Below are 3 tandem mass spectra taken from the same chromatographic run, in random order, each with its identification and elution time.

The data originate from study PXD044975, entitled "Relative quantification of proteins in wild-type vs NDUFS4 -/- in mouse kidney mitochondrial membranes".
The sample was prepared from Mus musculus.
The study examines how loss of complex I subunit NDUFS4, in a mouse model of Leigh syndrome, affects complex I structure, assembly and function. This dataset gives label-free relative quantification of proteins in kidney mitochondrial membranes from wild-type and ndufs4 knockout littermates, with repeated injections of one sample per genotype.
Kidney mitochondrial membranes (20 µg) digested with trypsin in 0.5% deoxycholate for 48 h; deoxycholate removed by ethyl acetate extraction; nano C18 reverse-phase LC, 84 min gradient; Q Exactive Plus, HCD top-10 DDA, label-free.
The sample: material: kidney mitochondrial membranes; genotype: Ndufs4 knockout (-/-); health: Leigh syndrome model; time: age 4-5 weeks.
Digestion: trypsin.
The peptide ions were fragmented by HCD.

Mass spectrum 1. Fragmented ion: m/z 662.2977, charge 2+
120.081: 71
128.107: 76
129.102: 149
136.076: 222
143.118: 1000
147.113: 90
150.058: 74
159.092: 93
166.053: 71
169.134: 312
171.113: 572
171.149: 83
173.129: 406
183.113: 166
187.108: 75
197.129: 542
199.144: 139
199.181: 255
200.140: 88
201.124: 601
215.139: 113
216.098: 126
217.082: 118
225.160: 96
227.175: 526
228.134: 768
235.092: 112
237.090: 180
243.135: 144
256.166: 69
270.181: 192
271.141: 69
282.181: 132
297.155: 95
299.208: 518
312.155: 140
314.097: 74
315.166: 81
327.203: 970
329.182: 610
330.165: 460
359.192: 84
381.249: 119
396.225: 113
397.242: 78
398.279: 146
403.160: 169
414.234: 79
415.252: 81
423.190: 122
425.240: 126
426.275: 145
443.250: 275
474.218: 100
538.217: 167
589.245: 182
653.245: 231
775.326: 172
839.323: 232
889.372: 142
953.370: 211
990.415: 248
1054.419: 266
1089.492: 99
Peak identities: {"y_1-H2O": 129.102, "a_2": 143.118, "y_1": 147.113, "imm W": 159.092, "b_2": 171.113, "b_3": 270.181, "int(VTN-H2O)": 297.155, "int(VTN)": 315.166, "y_3-CH4SO": 359.192, "y_3": 423.190, "y_4-CH4SO": 474.218, "y_4": 538.217, "y_5-CH4SO": 589.245, "y_5": 653.245, "y_6-CH4SO": 775.326, "y_6": 839.323, "y_7-CH4SO": 889.372, "y_7": 953.370, "y_8-CH4SO": 990.415, "y_8": 1054.419, "y_9-CH4SO": 1089.492}
Proposed peptide: GIVTNWDDM[Oxidation]EK
Posterior probability: 0.99
Retention time: 32.2 min

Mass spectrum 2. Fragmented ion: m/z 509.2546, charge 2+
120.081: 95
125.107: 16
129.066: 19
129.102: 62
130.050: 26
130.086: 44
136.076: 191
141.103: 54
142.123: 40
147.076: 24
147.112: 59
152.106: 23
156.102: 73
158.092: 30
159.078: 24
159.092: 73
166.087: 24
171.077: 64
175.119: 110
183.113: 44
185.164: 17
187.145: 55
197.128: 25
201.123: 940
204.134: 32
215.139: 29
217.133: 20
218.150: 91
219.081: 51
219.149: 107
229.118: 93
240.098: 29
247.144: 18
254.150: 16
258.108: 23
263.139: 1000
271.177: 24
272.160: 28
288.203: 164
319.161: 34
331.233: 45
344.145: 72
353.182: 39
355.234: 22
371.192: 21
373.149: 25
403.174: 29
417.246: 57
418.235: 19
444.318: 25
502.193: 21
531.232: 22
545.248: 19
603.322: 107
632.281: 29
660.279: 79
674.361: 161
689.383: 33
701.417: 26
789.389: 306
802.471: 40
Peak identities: {"y_1-NH3": 158.092, "imm W": 159.092, "y_1": 175.119, "a_2": 201.123, "b_2": 229.118, "y_2-NH3": 271.177, "y_2": 288.203, "b_3": 344.145, "int(DAW)": 373.149, "y_3": 417.246, "int(DAWE)": 502.193, "y_4": 603.322, "y_5": 674.361, "y_6": 789.389}
Proposed peptide: DIDAWELR
Posterior probability: 0.99
Retention time: 42.7 min

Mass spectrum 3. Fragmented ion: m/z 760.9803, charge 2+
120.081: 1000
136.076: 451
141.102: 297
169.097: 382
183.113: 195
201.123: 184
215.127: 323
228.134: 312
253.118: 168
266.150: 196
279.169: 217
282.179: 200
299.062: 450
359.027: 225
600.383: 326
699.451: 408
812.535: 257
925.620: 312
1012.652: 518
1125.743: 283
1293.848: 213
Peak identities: {"b_2": 228.134, "int(PAL)": 282.179, "y_6": 600.383, "y_7": 699.451, "y_8": 812.535, "y_9": 925.620, "y_10": 1012.652, "y_11": 1125.743}
Proposed peptide: INPALSLLVAALAVR
Posterior probability: 0.99
Retention time: 73.3 min